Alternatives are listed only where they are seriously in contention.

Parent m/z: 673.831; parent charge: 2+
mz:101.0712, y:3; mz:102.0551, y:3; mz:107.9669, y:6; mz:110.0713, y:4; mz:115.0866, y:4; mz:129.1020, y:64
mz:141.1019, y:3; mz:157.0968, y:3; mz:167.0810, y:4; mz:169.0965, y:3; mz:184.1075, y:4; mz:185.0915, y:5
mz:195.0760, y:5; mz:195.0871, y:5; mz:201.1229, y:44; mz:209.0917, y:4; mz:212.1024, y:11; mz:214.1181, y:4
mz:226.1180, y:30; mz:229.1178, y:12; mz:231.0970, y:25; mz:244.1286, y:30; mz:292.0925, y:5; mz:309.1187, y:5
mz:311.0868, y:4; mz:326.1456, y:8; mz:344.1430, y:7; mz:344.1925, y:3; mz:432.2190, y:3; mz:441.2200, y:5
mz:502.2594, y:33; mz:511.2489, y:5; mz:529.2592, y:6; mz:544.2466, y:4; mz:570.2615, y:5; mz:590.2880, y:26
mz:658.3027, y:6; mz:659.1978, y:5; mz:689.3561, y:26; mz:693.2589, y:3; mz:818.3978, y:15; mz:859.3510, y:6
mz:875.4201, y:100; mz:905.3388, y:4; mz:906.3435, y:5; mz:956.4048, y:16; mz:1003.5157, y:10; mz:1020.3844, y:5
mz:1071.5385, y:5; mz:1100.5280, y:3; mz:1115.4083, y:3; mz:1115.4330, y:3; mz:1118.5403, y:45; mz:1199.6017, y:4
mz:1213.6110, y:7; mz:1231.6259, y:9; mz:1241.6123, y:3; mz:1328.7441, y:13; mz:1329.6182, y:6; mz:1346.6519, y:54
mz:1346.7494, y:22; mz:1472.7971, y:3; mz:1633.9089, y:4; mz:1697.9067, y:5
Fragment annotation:
ion	m/z
y3 +RQE	432.22
y5 +SA	590.29
y6 +V	689.36
y7 +E	818.40
y8 +G	875.42
y9 +K	1003.52
y9(2+)	502.26
y10 +D	1118.54
y11 +I	1231.63
b2 +DI	229.12
b3 +D	344.14
b5 +KG	529.26
b6 +E	658.30
b10	1071.54
b11 +Q	1199.60
y10-H2O	1100.53
y11-H2O	1213.61
b5-H2O	511.25
a2	201.12
prec	1346.65
int. DK	244.13
immonium Q	101.07
immonium E	102.06
Match: DIDKGEVSARQE - 99%
Mods: none | Explained intensity: 58% | Cleavages seen: 10 of 11 | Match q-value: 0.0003 | Protein's organism: Homo sapiens

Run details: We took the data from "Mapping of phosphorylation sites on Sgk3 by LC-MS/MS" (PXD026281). Organism: Homo sapiens. The study maps phosphorylation sites on recombinant human Sgk3 kinase purified from two expression hosts, insect Sf9 cells and human HEK 293T cells, to check stimulation loop, turn motif and hydrophobic motif phosphorylation. Each purified protein was digested with GluC and analysed by LC-MS/MS. Recorded for this sample: strain: HEK 293T cells (expression host); material: purified recombinant Sgk3 protein; extract: GluC digest. enzyme=Glu-C. Acquired on Q Exactive. Charge deconvolution was applied to those fragments whose charge was readable.